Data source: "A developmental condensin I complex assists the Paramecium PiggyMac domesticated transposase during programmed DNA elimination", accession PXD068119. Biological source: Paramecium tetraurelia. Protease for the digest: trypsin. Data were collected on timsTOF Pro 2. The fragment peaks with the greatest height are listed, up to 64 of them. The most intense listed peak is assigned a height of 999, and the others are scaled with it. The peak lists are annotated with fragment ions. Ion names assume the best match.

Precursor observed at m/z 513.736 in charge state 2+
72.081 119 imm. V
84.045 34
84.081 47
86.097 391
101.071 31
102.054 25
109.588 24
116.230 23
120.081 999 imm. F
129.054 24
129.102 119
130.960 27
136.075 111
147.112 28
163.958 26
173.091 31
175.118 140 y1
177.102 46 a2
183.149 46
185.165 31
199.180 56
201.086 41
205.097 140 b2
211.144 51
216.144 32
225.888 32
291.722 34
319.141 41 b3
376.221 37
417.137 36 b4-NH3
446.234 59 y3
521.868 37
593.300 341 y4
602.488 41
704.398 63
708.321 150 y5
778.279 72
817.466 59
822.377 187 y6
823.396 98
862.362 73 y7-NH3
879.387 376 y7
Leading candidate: FGNDFD(+57.02)VR (prob. 0.75)